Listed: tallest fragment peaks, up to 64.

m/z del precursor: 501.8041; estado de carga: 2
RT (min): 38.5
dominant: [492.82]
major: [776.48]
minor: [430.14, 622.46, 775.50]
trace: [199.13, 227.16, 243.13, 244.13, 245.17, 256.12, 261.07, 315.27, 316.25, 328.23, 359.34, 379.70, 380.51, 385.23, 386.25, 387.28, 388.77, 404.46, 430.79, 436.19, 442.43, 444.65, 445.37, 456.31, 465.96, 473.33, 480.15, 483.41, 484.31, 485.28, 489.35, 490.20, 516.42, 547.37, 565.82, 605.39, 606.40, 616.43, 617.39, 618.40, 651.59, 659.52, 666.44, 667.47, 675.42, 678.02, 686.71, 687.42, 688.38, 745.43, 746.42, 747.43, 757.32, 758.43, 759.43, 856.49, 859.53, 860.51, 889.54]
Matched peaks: 199.13 a2, 227.16 b2, 243.13 y2-NH3, 388.77 y7++, 456.31 b4, 490.20 y4, 492.82 parent-H2O++, 547.37 y5, 675.42 y6, 758.43 y7-H2O, 776.48 y7, 856.49 b8
Assignment: LLTQGMVLK
Certainty: very strong, 98%
PTMs: none
Chemical formula: C45H83N11O12S
Theoretical neutral mass: 1001.5943 Da
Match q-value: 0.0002
Order not fixed by the main ion series: M6-L8

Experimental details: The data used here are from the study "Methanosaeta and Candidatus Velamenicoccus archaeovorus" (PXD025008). Recorded for this sample: run type: fraction series; organism: Methanosaeta and Candidatus Velamenicoccus archaeovorus (enrichment culture); material: cells; medium: methanogenic medium with limonene as carbon source; extract: 10 000 S pellet (10kS cells); fraction: gel slice 02. Digest: trypsin. Fragmentation: CID; instrument: LTQ Orbitrap Velos. The fragment scans are low resolution (about ±0.5 m/z).